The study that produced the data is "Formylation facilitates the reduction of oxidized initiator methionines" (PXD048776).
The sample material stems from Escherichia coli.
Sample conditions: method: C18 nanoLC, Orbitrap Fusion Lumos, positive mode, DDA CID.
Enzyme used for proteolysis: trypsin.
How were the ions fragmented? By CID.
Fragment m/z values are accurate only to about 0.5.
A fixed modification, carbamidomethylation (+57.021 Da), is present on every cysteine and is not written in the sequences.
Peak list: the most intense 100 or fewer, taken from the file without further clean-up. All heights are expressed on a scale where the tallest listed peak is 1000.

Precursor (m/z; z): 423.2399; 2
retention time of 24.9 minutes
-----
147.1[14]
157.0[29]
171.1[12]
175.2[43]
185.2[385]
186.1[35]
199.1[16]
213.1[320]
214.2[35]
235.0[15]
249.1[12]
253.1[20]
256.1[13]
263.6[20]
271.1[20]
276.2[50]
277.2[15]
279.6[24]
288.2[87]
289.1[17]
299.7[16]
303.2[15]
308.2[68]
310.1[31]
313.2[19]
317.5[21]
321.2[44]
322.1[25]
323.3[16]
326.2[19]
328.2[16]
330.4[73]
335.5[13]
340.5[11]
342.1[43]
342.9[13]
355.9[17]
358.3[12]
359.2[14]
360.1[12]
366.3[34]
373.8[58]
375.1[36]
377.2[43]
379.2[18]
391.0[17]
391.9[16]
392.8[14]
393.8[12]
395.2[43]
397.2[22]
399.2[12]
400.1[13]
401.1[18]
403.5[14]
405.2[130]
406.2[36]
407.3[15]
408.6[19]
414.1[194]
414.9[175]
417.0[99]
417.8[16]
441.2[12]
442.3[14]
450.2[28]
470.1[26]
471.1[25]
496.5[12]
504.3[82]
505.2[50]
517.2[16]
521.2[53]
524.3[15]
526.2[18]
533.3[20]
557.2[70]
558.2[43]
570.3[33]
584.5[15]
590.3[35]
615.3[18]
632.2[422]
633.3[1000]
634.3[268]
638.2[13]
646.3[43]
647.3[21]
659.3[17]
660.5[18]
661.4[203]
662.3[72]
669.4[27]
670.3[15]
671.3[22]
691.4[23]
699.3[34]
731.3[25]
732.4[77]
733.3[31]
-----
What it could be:
- IVEEVTR | 99%
Mass error: -0.2 ppm
Share of listed intensity explained: 44%
Backbone bonds with an ion: 5 of 6
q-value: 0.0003
Taxon: Escherichia coli
Precursor neutral mass: 844.465 Da
Order taken from the database: E4-V5
Annotated peaks:
633.3  y5
185.2  a2
213.1  b2
634.3  y5 isotope
414.1  p-H2O++
504.3  y4
732.4  y6
276.2  y2
175.2  y1
570.3  b5
733.3  y6 isotope
671.3  b6